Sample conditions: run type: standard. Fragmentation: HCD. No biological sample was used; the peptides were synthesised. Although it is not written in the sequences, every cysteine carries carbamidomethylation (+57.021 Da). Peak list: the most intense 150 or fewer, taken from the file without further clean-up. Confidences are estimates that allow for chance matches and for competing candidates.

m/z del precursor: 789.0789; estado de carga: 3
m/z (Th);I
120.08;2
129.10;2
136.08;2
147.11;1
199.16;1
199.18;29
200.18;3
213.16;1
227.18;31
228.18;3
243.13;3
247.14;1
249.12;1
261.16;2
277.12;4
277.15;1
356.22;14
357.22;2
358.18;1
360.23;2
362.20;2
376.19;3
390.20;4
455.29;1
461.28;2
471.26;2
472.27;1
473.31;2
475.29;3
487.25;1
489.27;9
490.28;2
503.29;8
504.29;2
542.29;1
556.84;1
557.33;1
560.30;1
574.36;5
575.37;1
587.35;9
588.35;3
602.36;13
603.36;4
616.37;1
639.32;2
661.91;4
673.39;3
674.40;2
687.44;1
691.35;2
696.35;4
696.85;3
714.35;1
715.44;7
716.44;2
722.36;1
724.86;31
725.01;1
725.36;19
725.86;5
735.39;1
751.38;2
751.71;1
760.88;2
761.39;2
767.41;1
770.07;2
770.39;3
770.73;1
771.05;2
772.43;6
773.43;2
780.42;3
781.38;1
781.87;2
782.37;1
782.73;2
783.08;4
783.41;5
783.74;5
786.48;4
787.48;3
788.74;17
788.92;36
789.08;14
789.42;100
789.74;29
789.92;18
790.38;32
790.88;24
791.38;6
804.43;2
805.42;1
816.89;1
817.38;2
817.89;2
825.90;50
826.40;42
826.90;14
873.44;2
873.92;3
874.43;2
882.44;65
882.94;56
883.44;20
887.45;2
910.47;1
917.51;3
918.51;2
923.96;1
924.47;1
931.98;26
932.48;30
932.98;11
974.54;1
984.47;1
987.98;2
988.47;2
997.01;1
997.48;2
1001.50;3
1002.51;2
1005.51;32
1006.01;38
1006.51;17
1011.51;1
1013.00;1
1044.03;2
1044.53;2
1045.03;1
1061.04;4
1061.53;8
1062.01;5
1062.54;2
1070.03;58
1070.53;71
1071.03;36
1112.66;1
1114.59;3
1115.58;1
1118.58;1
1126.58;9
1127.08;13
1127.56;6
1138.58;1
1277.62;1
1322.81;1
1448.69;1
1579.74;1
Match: ILEFVLAMGNYLNDGQPKTNK - 99%
Mods: none; Chemical formula: C106H169N27O32S; Calculated mass: 2364.2148 Da; Error: +0.0 ppm; Explained intensity: 72%; Bonds covered: 18 of 20; Neutral mass: 2364.215 Da; Stretches of unproven order: G15-Q16, P17-K18
Peak identities: imm. F at 120.08, y1-H2O at 129.10, imm. Y at 136.08, y1 at 147.11, a2 at 199.18, a2 iso1 at 200.18, int(VL) at 213.16, b2 at 227.18, b2 iso1 at 228.18, int(LE) at 243.13, int(FV) at 247.14, int(EF-CO) at 249.12, y2 at 261.16, int(EF) at 277.12, int(YL) at 277.15, b3 at 356.22, b3 iso1 at 357.22, int(EFV-H2O) at 358.18, int(FVL) at 360.23, y3 at 362.20, int(EFV) at 376.19, int(LEF) at 390.20, a4 at 475.29, int(LEFV) at 489.27, int(LEFV) iso1 at 490.28, b4 at 503.29, b4 iso1 at 504.29, a5 at 574.36, a5 iso1 at 575.37, y5 at 587.35, y5 iso1 at 588.35, b5 at 602.36, b5 iso1 at 603.36, y11^2 at 639.32, y12^2 at 696.35, b6 at 715.44, b6 iso1 at 716.44, y13^2 at 724.86, y13^2 iso1 at 725.36, y13^2 iso2 at 725.86, y20^3 at 751.38, y20^3 iso1 at 751.71, y7 at 772.43, y7 iso1 at 773.43, y14-H2O^2 at 781.38, y14-NH3^2 at 781.87, y14-NH3^2 iso1 at 782.37, parent-H2O^3 at 783.08, parent-H2O^3 iso1 at 783.41, b7 at 786.48, b7 iso1 at 787.48, parent^3 at 789.08, y15-H2O^2 at 816.89, y15-NH3^2 at 817.38, y15-NH3^2 iso1 at 817.89, y15^2 at 825.90, y15^2 iso1 at 826.40, y15^2 iso2 at 826.90, y16-H2O^2 at 873.44, y16-NH3^2 at 873.92, y16-NH3^2 iso1 at 874.43, y16^2 at 882.44, y16^2 iso1 at 882.94, y16^2 iso2 at 883.44, y8 at 887.45, b8 at 917.51, b8 iso1 at 918.51, y17^2 at 931.98, y17^2 iso1 at 932.48, y17^2 iso2 at 932.98, b9 at 974.54, y9-NH3 at 984.47, y18-NH3^2 at 997.01, y9 at 1001.50, y9 iso1 at 1002.51, y18^2 at 1005.51, y18^2 iso1 at 1006.01, y18^2 iso2 at 1006.51, b19-H2O^2 at 1044.03, b19-NH3^2 at 1044.53, b19-NH3^2 iso1 at 1045.03, y19-H2O^2 at 1061.04, y19-NH3^2 at 1061.53, y19^2 at 1070.03, y19^2 iso1 at 1070.53, y19^2 iso2 at 1071.03, y10 at 1114.59, y20^2 at 1126.58, y20^2 iso1 at 1127.08, y14 at 1579.74